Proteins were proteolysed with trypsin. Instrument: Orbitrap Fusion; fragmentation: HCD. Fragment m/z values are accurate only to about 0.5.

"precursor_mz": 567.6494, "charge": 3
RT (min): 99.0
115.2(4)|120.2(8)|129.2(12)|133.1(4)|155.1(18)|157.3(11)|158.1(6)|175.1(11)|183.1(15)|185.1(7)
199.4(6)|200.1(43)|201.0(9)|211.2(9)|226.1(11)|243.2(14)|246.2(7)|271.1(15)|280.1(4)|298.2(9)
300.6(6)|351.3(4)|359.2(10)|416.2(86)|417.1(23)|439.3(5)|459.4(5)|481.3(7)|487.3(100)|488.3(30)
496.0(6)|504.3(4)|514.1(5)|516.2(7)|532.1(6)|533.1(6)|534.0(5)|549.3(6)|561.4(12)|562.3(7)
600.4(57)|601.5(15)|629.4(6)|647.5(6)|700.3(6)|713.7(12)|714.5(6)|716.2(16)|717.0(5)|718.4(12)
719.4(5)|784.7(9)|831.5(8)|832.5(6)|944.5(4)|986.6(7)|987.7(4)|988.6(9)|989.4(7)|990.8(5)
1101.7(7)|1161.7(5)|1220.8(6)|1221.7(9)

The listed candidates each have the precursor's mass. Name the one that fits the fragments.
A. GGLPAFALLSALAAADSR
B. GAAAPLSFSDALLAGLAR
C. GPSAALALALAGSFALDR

It's B: GAAAPLSFSDALLAGLAR.

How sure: 99%
Peak assignments: 175.1 = y1 | 246.2 = y2 | 359.2 = y3 | 416.2 = y4 | 487.3 = y5 | 600.4 = y6 | 300.6 = y6 2+ | 784.7 = y8 | 986.6 = y10 | 716.2 = y14 2+ | 129.2 = b2 | 200.1 = b3 | 271.1 = b4 | 481.3 = b6 | 459.4 = b10 2+ | 1101.7 = b12 | 243.2 = a4 | 120.2 = imm(F) | 417.1 = y4 M+1 | 488.3 = y5 M+1 | 601.5 = y6 M+1 | 987.7 = y10 M+1